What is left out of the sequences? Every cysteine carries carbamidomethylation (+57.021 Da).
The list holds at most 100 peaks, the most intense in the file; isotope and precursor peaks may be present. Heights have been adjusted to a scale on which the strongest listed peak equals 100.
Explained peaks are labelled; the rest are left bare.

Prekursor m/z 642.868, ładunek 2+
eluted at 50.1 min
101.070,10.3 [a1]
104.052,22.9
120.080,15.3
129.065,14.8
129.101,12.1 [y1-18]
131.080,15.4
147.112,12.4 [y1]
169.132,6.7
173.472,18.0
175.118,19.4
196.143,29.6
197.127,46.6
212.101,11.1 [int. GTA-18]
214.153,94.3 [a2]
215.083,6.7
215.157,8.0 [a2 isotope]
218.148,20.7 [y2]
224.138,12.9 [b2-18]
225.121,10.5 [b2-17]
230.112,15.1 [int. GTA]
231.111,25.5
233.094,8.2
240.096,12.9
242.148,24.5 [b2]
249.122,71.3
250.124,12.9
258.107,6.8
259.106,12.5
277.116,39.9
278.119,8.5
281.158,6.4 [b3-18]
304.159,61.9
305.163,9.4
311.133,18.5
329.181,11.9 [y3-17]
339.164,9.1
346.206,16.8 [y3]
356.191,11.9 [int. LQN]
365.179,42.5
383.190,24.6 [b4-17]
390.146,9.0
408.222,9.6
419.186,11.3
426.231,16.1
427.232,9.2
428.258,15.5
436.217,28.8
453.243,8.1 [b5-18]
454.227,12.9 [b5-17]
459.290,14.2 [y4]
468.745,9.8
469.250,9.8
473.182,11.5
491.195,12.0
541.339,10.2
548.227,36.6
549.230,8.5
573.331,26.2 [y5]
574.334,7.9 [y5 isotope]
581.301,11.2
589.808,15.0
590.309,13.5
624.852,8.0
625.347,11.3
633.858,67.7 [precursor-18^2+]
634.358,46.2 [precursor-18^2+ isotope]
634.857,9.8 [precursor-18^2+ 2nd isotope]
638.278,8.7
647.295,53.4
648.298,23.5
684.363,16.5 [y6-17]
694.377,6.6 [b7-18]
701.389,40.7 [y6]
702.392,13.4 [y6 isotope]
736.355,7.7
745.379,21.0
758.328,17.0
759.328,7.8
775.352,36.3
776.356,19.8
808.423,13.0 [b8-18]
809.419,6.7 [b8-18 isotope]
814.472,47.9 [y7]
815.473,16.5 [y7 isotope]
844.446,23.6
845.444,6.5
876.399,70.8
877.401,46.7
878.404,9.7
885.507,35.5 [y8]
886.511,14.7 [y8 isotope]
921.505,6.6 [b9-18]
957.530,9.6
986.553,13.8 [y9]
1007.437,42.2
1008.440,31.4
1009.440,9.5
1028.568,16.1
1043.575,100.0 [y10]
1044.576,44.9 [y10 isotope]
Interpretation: QIGTALQNLQAK
P(correct): 99%
Modified residues: none | Calculated monoisotopic mass: 1283.7197 Da | Intensity explained: 41% | Cleavages seen: 10 of 11 | Observed mass: 1283.721 Da

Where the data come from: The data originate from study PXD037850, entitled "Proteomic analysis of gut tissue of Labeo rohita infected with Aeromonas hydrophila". Sample origin: Labeo rohita. The sample: material: intestine tissue; treatment: vehicle (PBS injection); time: 48 hours post infection. Protease used: trypsin. Instrument = Orbitrap Fusion; fragmentation = HCD.